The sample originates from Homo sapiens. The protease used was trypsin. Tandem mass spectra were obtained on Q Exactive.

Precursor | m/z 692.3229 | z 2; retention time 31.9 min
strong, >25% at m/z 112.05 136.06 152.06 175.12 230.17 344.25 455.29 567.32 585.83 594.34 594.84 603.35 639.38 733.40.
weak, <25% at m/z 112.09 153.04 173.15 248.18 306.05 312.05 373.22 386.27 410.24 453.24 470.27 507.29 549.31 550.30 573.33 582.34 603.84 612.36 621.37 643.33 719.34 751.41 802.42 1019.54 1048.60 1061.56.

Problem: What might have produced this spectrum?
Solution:
1. [TMT6plex]-RS[Phospho]PS[Phospho]PPPTR 0.99

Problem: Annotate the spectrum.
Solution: immonium R-17 112.09 | y1 175.12 | intact tag 230.17 | y3 373.22 | b1 386.27 | y4-17 453.24 | b2-98 455.29 | y4 470.27 | y5-18 549.31 | y5-17 550.30 | y5 567.32 | precursor-98(2+) 643.33 | b4-98 719.34 | y7-98 733.40

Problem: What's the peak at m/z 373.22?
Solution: m/z 373.22 corresponds to y3, i.e. the last 3 residues (PTR), charge 1+.